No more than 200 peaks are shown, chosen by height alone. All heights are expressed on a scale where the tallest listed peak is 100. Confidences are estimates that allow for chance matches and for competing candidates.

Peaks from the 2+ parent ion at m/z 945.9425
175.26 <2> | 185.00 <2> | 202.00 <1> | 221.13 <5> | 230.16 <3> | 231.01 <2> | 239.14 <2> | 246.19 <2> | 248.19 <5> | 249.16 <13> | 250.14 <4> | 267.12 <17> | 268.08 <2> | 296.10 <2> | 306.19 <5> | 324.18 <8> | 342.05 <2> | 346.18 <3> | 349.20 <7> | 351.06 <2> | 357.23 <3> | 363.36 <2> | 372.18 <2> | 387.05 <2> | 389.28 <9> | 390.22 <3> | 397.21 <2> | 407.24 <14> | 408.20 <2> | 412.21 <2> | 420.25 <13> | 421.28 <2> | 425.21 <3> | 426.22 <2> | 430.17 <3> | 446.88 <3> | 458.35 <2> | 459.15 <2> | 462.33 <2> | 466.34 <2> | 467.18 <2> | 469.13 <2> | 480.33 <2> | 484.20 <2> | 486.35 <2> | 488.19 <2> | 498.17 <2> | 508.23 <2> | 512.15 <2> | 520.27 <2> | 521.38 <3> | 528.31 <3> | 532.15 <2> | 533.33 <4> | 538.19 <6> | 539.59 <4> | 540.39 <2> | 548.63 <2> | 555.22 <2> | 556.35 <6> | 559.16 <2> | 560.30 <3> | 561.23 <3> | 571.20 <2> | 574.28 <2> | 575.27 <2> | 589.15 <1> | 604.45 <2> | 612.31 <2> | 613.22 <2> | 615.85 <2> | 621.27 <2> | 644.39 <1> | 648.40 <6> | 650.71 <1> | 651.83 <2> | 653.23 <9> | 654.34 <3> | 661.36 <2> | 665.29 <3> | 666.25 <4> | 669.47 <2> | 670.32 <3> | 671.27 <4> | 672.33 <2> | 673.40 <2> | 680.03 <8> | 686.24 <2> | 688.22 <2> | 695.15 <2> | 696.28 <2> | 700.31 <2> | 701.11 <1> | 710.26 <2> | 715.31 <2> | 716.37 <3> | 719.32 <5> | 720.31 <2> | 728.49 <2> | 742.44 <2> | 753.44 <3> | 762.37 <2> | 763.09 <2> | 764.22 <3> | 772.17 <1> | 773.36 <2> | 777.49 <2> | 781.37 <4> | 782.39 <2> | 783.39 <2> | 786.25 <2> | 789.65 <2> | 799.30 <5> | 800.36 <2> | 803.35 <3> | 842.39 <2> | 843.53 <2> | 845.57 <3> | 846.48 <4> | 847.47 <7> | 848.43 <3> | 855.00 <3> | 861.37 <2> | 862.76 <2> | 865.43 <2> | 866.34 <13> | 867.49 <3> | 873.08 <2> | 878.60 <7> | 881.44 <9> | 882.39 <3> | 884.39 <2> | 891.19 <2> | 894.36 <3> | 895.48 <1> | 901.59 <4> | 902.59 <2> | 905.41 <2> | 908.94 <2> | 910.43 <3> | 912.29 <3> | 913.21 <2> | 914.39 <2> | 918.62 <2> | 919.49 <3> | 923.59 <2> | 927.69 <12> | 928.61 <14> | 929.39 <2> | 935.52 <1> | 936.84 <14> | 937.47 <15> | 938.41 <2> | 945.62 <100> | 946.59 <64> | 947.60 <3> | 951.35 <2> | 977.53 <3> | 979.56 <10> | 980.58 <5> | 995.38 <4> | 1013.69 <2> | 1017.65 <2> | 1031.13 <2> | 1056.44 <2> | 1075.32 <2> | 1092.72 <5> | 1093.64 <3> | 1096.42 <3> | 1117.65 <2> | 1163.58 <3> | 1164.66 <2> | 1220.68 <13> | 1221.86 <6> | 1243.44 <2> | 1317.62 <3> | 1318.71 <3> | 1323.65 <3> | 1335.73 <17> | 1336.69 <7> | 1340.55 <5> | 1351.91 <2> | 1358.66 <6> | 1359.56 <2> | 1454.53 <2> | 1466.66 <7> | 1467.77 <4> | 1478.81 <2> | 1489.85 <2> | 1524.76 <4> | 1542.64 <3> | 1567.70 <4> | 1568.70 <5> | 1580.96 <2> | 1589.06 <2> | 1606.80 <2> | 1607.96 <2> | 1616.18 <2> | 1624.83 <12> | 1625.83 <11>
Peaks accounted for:
y2: 248.19
y3: 349.20
y4: 420.25
y5: 533.33
y6: 648.40
y7: 777.49
y8: 878.60
y9: 979.56
y10: 1092.72
y11: 1163.58
y12: 1220.68
y13: 1335.73
y14: 1466.66
y15: 1567.70
y16: 1624.83
y17 2+: 881.44
b2: 267.12
b3: 324.18
b4: 425.21
b5: 556.35
b6: 671.27
b8: 799.30
b13: 1358.66
b13 2+: 680.03
b15: 1542.64
y2-H2O: 230.16
y13-NH3: 1318.71
b2-H2O: 249.16
b3-H2O: 306.19
b4-H2O: 407.24
b5-H2O: 538.19
b6-H2O: 653.23
b7-H2O: 710.26
b8-H2O: 781.37
b13-H2O: 1340.55
a2: 239.14
a3: 296.10
a4: 397.21
a5: 528.31
a7: 700.31
precursor-H2O 2+: 936.84
y4 isotope: 421.28
b6 isotope: 672.33
b8 isotope: 800.36
y9 isotope: 980.58
y10 isotope: 1093.64
y11 isotope: 1164.66
y12 isotope: 1221.86
y13 isotope: 1336.69
b13 isotope: 1359.56
y14 isotope: 1467.77
y16 isotope: 1625.83
Best hit: EHGTMN(deam)GAITTEDIATTK - 0.99
Mods: deamidation on N6; Chemical formula: C77H127N21O32S; Calculated mass: 1889.8677 Da; Backbone bonds with an ion: 16 of 17; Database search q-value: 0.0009

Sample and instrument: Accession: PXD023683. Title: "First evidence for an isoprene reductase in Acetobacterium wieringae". Enzyme used for proteolysis: trypsin. Data were collected with HCD fragmentation on Orbitrap Fusion Lumos. Expect fragment mass errors of up to 0.5 m/z.